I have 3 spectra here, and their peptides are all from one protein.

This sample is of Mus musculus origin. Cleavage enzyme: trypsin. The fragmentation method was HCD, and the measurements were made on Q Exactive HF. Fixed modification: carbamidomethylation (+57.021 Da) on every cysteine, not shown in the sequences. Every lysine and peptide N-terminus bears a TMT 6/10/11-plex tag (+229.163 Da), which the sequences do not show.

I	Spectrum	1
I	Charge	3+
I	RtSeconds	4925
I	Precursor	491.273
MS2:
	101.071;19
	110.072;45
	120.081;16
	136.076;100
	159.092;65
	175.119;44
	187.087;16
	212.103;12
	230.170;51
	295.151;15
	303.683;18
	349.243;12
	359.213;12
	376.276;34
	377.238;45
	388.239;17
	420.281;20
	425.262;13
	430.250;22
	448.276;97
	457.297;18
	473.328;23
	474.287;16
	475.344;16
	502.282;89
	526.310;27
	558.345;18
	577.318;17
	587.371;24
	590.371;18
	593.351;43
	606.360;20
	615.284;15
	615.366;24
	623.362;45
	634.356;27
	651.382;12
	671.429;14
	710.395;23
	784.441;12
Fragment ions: y1 +R = 175.119; y3 +IH = 425.262; y4 +T = 526.310; y5 +P = 623.362; y6 +S = 710.395; b1 +F = 377.238; b2 +A = 448.276; b3 +W = 634.356; y2-NH3 = 295.151; a1 = 349.243; a2 = 420.281; a3 = 606.360; Imm-Q = 101.071; Imm-H = 110.072; Imm-F = 120.081; Imm-W = 159.092; tag ion = 230.170
Top candidate: FAWQSPTIHR (confidence 99%)

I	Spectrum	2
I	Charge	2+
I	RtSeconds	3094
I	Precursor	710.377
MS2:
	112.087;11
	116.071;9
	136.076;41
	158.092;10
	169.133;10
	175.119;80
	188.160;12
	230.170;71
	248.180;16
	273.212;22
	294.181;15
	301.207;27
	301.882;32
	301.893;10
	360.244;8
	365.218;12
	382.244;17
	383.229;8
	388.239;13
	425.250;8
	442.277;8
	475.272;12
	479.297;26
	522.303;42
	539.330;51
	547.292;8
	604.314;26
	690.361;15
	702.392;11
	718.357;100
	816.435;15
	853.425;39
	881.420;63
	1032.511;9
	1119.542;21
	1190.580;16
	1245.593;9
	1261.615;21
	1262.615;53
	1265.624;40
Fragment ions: y1 +R = 175.119; y4 +PVA = 442.277; y5 +P = 539.330; y6 +Y = 702.392; y7 +N = 816.435; y9 +SE = 1032.511; y10 +S = 1119.542; b1 +A = 301.207; b2 +S = 388.239; b3 +S = 475.272; b4 +E = 604.314; b5 +N = 718.357; b6 +Y = 881.420; y1-NH3 = 158.092; y4-NH3 = 425.250; y5-NH3 = 522.303; a1 = 273.212; a2 = 360.244; a5 = 690.361; a6 = 853.425; int(PPV) = 294.181; int(PPVA) = 365.218; Imm-R-NH3 = 112.087; Imm-Y = 136.076; tag ion = 230.170
Top candidate: ASSENYPPVAR (confidence 99%)

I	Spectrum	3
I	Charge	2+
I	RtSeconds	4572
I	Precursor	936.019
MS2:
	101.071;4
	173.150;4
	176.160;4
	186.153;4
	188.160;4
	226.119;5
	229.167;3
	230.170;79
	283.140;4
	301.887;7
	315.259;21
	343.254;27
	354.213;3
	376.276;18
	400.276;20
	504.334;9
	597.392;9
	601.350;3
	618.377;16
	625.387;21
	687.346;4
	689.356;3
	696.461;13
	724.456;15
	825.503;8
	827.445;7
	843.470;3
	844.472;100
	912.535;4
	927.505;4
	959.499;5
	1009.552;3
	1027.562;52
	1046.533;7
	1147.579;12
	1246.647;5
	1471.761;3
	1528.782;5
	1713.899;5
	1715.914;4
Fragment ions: y1 +K = 376.276; y2 +Q = 504.334; y3 +N = 618.377; y5 +PE = 844.472; y6 +D = 959.499; y7 +S = 1046.533; y8 +T = 1147.579; y9 +V = 1246.647; y11 +PQ = 1471.761; y12 +G = 1528.782; b1 +L = 343.254; b2 +G = 400.276; b4 +PQ = 625.387; b5 +V = 724.456; b6 +T = 825.503; b7 +S = 912.535; b8 +D = 1027.562; y3-NH3 = 601.350; y5-NH3 = 827.445; b8-H2O = 1009.552; a1 = 315.259; a4 = 597.392; a5 = 696.461; precursor-NH3^2+ = 927.505; int(PQ) = 226.119; int(GPQ) = 283.140; Imm-Q = 101.071; tag ion = 230.170
Top candidate: LGPQVTSDPENQK (confidence 99%)

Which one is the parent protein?
Sorbin and SH3 domain containing 1 (Sorbs1, A0A668KLG2).

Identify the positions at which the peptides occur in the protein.
FAWQSPTIHR (53-62), ASSENYPPVAR (169-179), LGPQVTSDPENQK (254-266).

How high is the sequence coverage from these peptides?
A total of 34 of 352 residues (10%).